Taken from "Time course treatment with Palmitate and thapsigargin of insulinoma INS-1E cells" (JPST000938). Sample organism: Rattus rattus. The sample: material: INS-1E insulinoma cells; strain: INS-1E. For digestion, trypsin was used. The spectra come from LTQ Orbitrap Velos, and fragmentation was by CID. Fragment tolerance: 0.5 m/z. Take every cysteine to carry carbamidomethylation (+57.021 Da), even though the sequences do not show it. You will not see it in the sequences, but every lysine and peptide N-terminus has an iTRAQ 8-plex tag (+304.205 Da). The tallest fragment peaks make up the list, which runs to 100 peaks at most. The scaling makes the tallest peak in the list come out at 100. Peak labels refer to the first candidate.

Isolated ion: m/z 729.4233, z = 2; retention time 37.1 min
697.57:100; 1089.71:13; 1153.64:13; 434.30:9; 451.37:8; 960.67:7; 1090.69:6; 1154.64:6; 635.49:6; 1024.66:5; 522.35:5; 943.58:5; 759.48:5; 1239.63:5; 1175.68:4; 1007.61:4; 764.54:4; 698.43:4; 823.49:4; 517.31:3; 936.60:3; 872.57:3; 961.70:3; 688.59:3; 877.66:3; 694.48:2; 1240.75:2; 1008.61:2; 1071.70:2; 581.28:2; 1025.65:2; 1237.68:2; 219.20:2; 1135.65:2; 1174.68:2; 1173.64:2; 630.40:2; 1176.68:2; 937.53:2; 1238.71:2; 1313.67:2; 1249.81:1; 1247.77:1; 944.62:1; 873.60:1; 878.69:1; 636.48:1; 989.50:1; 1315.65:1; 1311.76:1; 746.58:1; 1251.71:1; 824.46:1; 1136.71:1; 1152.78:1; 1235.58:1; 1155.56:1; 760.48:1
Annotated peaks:
434.30	b1
451.37	y1
522.35	y2
581.28	b2
635.49	y3
636.48	y3 M+1
694.48	b3
764.54	y4
823.49	b4
824.46	b4 M+1
877.66	y5
878.69	y5 M+1
936.60	b5
937.53	b5 M+1
1024.66	y6
1025.65	y6 M+1
Proposed peptide: EM[+15.9949]LELAK
Certainty: 99%
Calculated mass: 1456.8421 Da; Precursor mass error: -6.9 ppm; Matched intensity: 21%; Bond coverage: 6 of 6; Precursor neutral mass: 1456.832 Da; Order not shown by the fragments: none